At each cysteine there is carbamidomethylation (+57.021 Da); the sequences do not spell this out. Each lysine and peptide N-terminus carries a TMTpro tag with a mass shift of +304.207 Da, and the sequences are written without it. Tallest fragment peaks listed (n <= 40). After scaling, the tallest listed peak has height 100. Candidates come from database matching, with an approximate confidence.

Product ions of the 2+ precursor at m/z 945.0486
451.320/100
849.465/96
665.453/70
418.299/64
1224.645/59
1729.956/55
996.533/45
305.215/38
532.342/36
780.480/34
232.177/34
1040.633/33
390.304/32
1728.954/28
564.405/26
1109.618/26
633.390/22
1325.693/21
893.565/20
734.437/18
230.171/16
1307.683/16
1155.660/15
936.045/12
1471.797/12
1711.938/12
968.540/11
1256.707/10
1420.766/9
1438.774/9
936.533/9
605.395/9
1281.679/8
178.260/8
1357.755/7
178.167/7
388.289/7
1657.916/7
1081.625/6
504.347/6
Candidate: LNTTDFLDTIK
Confidence: 99%
Modifications: only the fixed ones
Error: +1.3 ppm
Bond coverage: 10 of 10
Taxon: Mus musculus
Observed mass: 1888.083 Da
Termini: one end was not made by the enzyme
Identified fragments:
451.320/100 = y1
849.465/96 = b5
665.453/70 = y3
418.299/64 = b1
1224.645/59 = b8
1729.956/55 = ?
996.533/45 = b6
305.215/38 = whole tag
532.342/36 = b2
780.480/34 = y4
232.177/34 = ?
1040.633/33 = y6
390.304/32 = a1
1728.954/28 = ?
564.405/26 = y2
1109.618/26 = b7
633.390/22 = b3
1325.693/21 = b9
893.565/20 = y5
734.437/18 = b4
230.171/16 = ?
1307.683/16 = b9-H2O
1155.660/15 = y7
936.045/12 = precursor-H2O^2
1471.797/12 = y10
1711.938/12 = ?
968.540/11 = a6
1256.707/10 = y8
1420.766/9 = b10-H2O
1438.774/9 = b10
936.533/9 = precursor-NH3^2
605.395/9 = a3
1281.679/8 = ?
178.260/8 = ?
1357.755/7 = y9
178.167/7 = ?
388.289/7 = ?
1657.916/7 = ?
1081.625/6 = a7
504.347/6 = a2

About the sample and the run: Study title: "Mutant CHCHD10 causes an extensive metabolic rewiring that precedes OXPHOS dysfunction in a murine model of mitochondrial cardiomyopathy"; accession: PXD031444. Biological source: Mus musculus. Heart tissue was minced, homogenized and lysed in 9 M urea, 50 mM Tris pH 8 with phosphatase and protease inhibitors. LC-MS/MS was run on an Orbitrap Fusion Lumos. Sample conditions: material: heart. The peptides come from proteins digested with trypsin. MS2 spectra: HCD, acquired on Orbitrap Fusion Lumos.